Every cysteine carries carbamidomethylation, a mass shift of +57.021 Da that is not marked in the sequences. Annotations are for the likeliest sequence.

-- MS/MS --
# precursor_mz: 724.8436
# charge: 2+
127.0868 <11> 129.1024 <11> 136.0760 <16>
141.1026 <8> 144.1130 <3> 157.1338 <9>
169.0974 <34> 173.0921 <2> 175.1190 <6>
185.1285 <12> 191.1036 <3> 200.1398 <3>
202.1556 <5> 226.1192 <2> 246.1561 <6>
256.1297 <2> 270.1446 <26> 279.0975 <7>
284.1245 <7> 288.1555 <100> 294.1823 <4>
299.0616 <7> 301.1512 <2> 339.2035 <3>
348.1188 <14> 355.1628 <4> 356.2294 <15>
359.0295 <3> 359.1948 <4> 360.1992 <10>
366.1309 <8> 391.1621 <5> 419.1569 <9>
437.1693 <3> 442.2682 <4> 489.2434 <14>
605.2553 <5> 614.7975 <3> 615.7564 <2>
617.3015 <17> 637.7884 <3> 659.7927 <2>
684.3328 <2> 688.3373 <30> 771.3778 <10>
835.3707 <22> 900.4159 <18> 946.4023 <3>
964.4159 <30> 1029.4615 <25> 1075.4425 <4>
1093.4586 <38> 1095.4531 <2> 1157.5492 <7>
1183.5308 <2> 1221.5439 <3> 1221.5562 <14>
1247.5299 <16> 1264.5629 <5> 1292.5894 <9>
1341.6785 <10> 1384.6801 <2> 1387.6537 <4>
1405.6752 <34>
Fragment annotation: 175.1190 y1 +R; 246.1561 y2 +A; 360.1992 y3 +N; 489.2434 y4 +E; 617.3015 y5 +Q; 688.3373 y6 +A; 835.3707 y7 +M[Oxidation]; 964.4159 y8 +E; 1093.4586 y9 +E; 1264.5629 y10 +K[Carbamyl]; 185.1285 b2 +IA; 356.2294 b3 +K[Carbamyl]; 637.7884 b11²⁺; 771.3778 y7-CH4SO; 900.4159 y8-CH4SO; 946.4023 y8-H2O; 1029.4615 y9-CH4SO; 1075.4425 y9-H2O; 1247.5299 y10-NH3; 659.7927 y11-NH3²⁺; 339.2035 b3-NH3; 157.1338 a2
Peptide candidates:
* IAK[Carbamyl]EEM[Oxidation]AQENAR, 0.90
Mods: carbamylation on K3 and oxidation on M6
Calculated mass: 1447.6725 Da
Error: +0.1 ppm
Backbone bonds with an ion: 10 of 11
Protein match: Cysteine desulfurase IscS (iscS, Q9HXI8)
Protein's organism: Pseudomonas aeruginosa
Observed mass: 1447.673 Da

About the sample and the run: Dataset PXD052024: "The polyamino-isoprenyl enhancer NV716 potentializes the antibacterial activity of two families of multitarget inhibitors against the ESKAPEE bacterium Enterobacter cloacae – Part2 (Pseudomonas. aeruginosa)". Species of origin: Pseudomonas aeruginosa BWHPSA046. Conditions of this sample: strain: PAO1; material: total cell lysate; extract: streptavidin enrichment of desthiobiotin-clicked proteins. The sample was digested using trypsin. The mass spectrometer used for acquisition was Q Exactive Plus. Fragment m/z values are singly charged equivalents where a charge could be assigned, and as recorded otherwise.